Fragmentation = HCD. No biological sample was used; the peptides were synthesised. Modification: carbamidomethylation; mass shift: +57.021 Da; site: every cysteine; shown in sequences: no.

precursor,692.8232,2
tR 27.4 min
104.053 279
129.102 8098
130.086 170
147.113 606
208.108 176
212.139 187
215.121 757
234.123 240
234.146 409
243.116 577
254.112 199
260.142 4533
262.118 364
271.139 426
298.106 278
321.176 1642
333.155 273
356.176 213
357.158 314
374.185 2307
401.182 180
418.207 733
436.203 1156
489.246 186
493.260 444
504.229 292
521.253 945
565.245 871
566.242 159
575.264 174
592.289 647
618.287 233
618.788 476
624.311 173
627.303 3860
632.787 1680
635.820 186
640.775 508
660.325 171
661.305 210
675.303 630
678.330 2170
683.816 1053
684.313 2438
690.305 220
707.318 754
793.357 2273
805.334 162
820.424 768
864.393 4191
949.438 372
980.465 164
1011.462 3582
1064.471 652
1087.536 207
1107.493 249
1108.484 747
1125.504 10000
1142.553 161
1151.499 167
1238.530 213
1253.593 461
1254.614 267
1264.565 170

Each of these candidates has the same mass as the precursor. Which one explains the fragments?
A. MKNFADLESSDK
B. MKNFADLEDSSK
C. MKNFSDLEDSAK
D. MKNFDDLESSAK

(B)
Matched b and y ions per candidate: 17 for A, 21 for B, 10 for C and 10 for D.

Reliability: 99%
Peaks accounted for: 104.05 [imm(M)]; 129.10 [y1-H2O]; 130.09 [y1-NH3]; 147.11 [y1]; 234.12 [int(NF-CO)]; 234.15 [y2]; 243.12 [b2-NH3]; 260.14 [b2]; 262.12 [int(NF)]; 321.18 [y3]; 333.16 [int(NFA)]; 356.18 [b3-H2O]; 357.16 [b3-NH3]; 374.19 [b3]; 436.20 [y4]; 493.26 [a4]; 504.23 [b4-NH3]; 521.25 [b4]; 565.25 [y5]; 575.26 [b5-NH3]; 592.29 [b5]; 618.79 [y11-NH3^2+]; 627.30 [y11^2+]; 660.33 [y6-H2O]; 661.31 [y6-NH3]; 678.33 [y6]; 683.82 [prec-H2O^2+]; 684.31 [prec-NH3^2+]; 707.32 [b6]; 793.36 [y7]; 864.39 [y8]; 949.44 [b8]; 1011.46 [y9]; 1064.47 [b9]; 1107.49 [y10-H2O]; 1108.48 [y10-NH3]; 1125.50 [y10]; 1151.50 [b10]; 1238.53 [b11]; 1253.59 [y11]